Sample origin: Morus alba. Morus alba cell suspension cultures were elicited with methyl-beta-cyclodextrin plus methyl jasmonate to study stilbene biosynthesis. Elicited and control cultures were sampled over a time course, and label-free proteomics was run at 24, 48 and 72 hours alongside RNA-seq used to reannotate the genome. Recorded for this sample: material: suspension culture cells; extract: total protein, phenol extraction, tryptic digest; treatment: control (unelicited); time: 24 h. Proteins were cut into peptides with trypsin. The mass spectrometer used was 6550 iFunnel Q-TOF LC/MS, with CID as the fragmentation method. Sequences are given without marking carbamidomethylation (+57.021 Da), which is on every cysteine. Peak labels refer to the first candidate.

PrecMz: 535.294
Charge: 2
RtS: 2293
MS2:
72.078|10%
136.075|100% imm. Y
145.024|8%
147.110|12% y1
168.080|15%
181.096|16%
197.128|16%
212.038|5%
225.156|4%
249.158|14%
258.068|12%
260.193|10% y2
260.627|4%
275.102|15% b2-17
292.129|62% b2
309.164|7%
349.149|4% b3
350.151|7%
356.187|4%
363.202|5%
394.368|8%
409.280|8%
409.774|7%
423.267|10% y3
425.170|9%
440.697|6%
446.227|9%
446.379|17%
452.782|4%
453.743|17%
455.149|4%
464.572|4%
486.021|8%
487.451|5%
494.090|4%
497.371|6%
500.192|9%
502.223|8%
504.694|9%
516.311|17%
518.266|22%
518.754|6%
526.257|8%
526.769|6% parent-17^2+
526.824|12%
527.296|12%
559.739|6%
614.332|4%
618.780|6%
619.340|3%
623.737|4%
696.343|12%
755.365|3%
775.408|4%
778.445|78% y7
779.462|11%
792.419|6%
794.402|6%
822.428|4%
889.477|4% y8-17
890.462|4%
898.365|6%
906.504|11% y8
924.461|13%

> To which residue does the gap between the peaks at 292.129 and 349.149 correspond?
For a gap of 57.020, the match is glycine (G), with residue mass 57.021.

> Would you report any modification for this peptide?
No modifications to list.

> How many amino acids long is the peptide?
9 residues long.

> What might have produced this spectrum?
YQGANLYIK, probability 0.90